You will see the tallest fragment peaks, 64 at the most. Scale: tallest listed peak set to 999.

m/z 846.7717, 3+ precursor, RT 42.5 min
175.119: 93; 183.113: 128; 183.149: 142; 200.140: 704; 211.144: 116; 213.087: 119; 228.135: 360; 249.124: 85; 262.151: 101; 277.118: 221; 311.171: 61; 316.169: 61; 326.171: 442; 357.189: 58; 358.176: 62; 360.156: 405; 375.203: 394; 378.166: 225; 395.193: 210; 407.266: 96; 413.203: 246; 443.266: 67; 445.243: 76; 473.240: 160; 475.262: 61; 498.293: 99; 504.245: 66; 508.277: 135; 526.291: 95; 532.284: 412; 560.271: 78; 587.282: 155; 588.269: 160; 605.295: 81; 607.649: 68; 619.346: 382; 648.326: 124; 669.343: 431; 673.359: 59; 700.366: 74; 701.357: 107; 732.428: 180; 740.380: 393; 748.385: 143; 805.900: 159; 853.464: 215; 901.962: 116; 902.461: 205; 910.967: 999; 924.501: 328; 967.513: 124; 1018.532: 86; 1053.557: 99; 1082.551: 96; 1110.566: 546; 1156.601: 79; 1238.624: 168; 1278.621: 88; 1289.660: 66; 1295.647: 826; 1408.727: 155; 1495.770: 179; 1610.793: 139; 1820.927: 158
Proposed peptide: NLFETLPLDSIGQGEALAHGNVSR 99%
Formula: C110H176N32O37 | Mass error: +2.3 ppm | Explained intensity: 82% | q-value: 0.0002 | From protein: Xin actin binding repeat containing 1 (XIRP1, A0A8D1GT57) | Protein's organism: Sus scrofa
Fragment ions: [(175.12, "y1"), (262.15, "y2"), (475.26, "y4"), (532.28, "y5"), (669.34, "y6"), (740.38, "y7"), (853.46, "y8"), (924.50, "y9"), (1110.57, "y11"), (1238.62, "y12"), (1295.65, "y13"), (648.33, "y13++"), (1408.73, "y14"), (1495.77, "y15"), (748.39, "y15++"), (1610.79, "y16"), (805.90, "y16++"), (1820.93, "y18"), (910.97, "y18++"), (967.51, "y19++"), (1082.55, "y21++"), (228.14, "b2"), (375.20, "b3"), (504.25, "b4"), (605.30, "b5"), (326.17, "y6-H2O++"), (1278.62, "y13-NH3"), (901.96, "y18-H2O++"), (902.46, "y18-NH3++"), (357.19, "b3-H2O"), (358.18, "b3-NH3"), (587.28, "b5-H2O"), (588.27, "b5-NH3"), (700.37, "b6-H2O"), (701.36, "b6-NH3"), (200.14, "a2"), (183.15, "int. LP-CO"), (211.14, "int. LP"), (249.12, "int. FE-CO"), (277.12, "int. FE"), (360.16, "int. FET-H2O"), (378.17, "int. FET"), (413.20, "int. PLDS"), (526.29, "int. PLDSI")]

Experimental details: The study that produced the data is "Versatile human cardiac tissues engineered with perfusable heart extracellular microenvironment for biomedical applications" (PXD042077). Sample: Sus scrofa domesticus. Experimental condition: material: decellularized heart extracellular matrix hydrogel. Protein cleavage by trypsin. Instrument and fragmentation method: Q Exactive HF, HCD.